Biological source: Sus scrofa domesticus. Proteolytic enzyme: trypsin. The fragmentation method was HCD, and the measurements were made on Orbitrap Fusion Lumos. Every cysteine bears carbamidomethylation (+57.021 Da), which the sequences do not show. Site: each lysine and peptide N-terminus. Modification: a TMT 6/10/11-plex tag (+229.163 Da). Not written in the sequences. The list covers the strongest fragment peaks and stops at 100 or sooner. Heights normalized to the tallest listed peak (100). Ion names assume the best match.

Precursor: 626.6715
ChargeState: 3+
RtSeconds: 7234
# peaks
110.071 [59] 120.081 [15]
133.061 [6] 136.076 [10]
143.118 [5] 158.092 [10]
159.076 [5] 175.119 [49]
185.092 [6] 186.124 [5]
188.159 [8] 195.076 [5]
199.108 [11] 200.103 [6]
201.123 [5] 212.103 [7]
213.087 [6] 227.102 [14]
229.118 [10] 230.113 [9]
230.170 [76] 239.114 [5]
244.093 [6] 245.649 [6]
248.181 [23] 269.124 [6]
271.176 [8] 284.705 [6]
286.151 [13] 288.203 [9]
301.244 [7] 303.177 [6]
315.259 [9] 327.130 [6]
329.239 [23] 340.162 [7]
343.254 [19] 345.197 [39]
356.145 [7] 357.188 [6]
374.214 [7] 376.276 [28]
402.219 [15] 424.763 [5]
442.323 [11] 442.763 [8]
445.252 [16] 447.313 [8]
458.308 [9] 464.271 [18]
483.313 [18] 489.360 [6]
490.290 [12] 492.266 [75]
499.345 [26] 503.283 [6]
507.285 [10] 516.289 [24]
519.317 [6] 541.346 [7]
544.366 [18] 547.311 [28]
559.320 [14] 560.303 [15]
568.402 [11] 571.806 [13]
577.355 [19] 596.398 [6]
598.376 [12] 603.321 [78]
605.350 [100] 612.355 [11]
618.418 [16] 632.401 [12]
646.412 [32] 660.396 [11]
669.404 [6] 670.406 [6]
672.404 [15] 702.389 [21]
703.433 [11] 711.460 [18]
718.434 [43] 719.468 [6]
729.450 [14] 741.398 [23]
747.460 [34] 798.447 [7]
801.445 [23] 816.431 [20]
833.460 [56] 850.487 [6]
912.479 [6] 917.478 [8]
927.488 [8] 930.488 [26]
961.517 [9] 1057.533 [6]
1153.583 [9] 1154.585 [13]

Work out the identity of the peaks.
110.071 H immonium, 120.081 F immonium, 158.092 y1-NH3, 175.119 y1, 230.170 tag ion, 271.176 y2-NH3, 288.203 y2, 301.244 a1, 329.239 b1, 442.323 b2, 442.763 b6(2+), 499.345 b3, 507.285 b7(2+), 559.320 y5-CH4SO, 571.806 b8(2+), 618.418 a4, 646.412 b4, 672.404 y6-CH4SO, 719.468 a5, 729.450 b5-H2O, 747.460 b5, 801.445 y7-CH4SO, 930.488 y8-CH4SO

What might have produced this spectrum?
#1 VLGFTHEEITSM[Oxidation]LR (prob. 99%)

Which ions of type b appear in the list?
b1, b2, b3, b4, b5, b6, b7 and b8.

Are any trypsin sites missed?
No, none.

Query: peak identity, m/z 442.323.
m/z 442.323: b2, the first 2 residues (VL), charge 1+.

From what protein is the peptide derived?
Myosin heavy chain 14 (MYH14, A0A8D1YSS1), residues 363 to 376 (other genes whose proteins hold it: 2).